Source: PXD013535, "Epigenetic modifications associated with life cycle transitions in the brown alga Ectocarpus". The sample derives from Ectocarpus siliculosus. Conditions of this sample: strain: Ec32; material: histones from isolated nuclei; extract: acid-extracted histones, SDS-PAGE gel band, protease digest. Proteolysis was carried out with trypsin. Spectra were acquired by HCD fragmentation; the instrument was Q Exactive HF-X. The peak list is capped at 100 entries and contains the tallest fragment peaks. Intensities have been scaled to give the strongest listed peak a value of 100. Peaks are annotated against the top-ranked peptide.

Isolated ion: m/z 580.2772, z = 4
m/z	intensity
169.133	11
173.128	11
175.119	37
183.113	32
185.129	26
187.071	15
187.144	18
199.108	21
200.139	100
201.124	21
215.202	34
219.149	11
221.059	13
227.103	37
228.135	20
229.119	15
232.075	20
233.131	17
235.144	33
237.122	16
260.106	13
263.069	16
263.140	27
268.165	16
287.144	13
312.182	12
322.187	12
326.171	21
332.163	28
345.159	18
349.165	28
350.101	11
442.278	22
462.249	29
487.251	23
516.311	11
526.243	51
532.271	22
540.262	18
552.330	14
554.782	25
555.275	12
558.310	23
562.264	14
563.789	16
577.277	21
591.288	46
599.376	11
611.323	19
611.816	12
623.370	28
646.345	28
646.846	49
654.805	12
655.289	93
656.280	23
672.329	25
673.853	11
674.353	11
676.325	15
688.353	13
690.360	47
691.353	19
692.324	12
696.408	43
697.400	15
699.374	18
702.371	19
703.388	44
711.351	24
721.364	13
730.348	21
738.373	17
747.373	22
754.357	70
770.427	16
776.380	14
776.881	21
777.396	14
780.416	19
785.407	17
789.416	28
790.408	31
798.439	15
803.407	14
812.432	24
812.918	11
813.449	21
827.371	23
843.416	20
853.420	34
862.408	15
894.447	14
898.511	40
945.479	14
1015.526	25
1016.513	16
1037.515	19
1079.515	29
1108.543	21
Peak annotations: y1+ (175.12) | y2+ (322.19) | y4+ (526.24) | y5+ (655.29) | y6+ (754.36) | y7+ (853.42) | y9+ (1079.52) | y9++ (540.26) | b2+ (228.14) | b7+ (721.36) | b15+++ (555.28) | y4-CH4SO+ (462.25) | y5-CH4SO+ (591.29) | y6-CH4SO+ (690.36) | y9-CH4SO+ (1015.53) | a2+ (200.14) | int PEV (326.17)
Rank 1: NLDALHGEM(ox)KNPEVVEGM(ox)FR
P(correct): 0.90
Modified residues: oxidation on M9 and oxidation on M18; Monoisotopic mass: 2317.0831 Da; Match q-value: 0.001; Protein match: EF-hand domain-containing protein (Esi_0178_0041, D7FNB9); Location: 177-196; Organism: Ectocarpus siliculosus; Observed mass: 2317.080 Da; Order not fixed by the main ion series: N1-L2, D3-G7, E8-N11, P12-E13, G17-M18